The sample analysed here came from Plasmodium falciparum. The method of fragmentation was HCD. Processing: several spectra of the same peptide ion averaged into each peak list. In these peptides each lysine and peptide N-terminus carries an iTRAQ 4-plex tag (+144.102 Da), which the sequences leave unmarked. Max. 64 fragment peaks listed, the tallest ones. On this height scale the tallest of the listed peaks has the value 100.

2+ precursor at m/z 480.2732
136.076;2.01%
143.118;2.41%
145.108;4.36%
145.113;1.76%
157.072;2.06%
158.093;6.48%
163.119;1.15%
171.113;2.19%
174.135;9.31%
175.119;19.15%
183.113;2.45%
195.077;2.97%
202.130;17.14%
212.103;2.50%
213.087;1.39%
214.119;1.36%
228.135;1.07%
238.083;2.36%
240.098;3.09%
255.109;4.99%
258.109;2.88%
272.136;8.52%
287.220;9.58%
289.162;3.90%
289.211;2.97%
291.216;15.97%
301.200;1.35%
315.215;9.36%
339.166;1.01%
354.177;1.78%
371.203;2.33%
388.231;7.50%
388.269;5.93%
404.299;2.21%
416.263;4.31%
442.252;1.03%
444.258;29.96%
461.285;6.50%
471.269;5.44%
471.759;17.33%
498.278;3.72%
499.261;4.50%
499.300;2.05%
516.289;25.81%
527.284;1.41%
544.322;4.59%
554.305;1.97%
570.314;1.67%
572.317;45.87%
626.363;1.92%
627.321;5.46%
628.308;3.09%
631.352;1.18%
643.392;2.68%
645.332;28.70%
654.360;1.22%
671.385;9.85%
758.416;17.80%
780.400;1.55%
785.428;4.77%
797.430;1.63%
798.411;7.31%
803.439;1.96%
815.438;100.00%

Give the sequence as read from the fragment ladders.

Precursor record: m/z 480.2732 | charge 2+ | neutral mass 958.532 Da.

y-ion ladder, read starting at the C-terminus, from H2O plus a proton (19.018):
y1 175.119: +156.101 = R
y2 289.162: +114.043 = N
y3 388.231: +99.069 = V
y4 516.289: +128.058 = Q
y5 645.332: +129.043 = E
y6 758.416: +113.084 = L/I
Gap from the last y ion to MH+: 201.12 = G with the terminal +144.10

The b series goes from the N-terminus, and its starting value is a proton (1.007):
b1 202.130: +201.123 = G with the terminal +144.10
b2 315.215: +113.085 = L/I
b3 444.258: +129.043 = E
b4 572.317: +128.059 = Q
b5 671.385: +99.068 = V
b6 785.428: +114.043 = N
Delta (MH+ - H2O - last b): 156.10 = R

Matched to GIEQVNR, 958.532 Da calc. The ladders do not distinguish L from I.

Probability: 99%
Ions assigned: [(145.108, "whole tag"), (158.093, "y1-NH3"), (174.135, "a1"), (175.119, "y1"), (202.130, "b1"), (214.119, "internal VN"), (228.135, "internal QV"), (240.098, "internal EQ-H2O"), (258.109, "internal EQ"), (272.136, "y2-NH3"), (287.220, "a2"), (289.162, "y2"), (315.215, "b2"), (371.203, "y3-NH3"), (388.231, "y3"), (416.263, "a3"), (444.258, "b3"), (471.269, "precursor-H2O++"), (471.759, "precursor-NH3++"), (498.278, "y4-H2O"), (499.261, "y4-NH3"), (516.289, "y4"), (544.322, "a4"), (554.305, "b4-H2O"), (572.317, "b4"), (627.321, "y5-H2O"), (628.308, "y5-NH3"), (643.392, "a5"), (645.332, "y5"), (654.360, "b5-NH3"), (671.385, "b5"), (758.416, "y6"), (785.428, "b6")]